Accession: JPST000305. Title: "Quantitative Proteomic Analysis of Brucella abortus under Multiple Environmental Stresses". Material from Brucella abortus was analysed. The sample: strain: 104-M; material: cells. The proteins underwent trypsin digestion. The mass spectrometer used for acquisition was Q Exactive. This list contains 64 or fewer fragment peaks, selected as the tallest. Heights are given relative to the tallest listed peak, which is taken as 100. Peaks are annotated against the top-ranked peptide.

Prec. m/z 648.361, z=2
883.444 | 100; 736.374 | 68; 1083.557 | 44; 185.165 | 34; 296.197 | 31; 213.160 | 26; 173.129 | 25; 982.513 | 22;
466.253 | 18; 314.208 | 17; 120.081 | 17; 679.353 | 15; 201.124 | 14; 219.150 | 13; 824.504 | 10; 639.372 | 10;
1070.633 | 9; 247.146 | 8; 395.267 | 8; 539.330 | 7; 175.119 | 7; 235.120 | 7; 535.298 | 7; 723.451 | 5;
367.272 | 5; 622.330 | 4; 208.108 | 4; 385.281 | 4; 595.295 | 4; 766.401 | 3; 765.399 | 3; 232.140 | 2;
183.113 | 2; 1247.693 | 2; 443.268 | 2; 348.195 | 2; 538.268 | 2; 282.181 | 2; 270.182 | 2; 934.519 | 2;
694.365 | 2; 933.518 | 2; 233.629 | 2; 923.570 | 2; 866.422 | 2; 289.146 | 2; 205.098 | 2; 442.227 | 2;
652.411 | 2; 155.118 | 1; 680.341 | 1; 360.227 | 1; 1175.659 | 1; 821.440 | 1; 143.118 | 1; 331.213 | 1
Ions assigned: 883.444 y9; 736.374 y8; 1083.557 y11; 185.165 a2; 296.197 b3-H2O; 213.160 b2; 173.129 internal VT-CO; 982.513 y10; 314.208 b3; 120.081 imm F; 679.353 y7; 201.124 internal VT; 395.267 b4-H2O; 175.119 y1; 535.298 y5; 622.330 y6; 232.140 y2; 183.113 internal VT-H2O; 866.422 y9-NH3; 205.098 internal FG; 442.227 y9(2+); 331.213 y3
Possible sequences:
1. LVTVFGGSGFVGR - 0.99
Mods: none | Chemical formula: C60H94N16O16 | Monoisotopic mass: 1294.7034 Da | Matched intensity: 76% | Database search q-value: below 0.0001 | Source protein: NADH-ubiquinone oxidoreductase 39 kd subunit (BAB2_1002, Q2YJP7) | Residues: 14-26 | Protein's organism: Brucella abortus | Neutral mass: 1294.707 Da | Residues the ladder does not order: L1-V2, G9-F10
Further peaks fit a co-eluting peptide: VFLPHPEILEAVEPGHR, charge 3, m/z 647.35; its peaks: 247.146 b2; 360.227 b3; 466.253 y4; 595.295 y5; 694.365 y6; 765.399 y7; 933.518 b8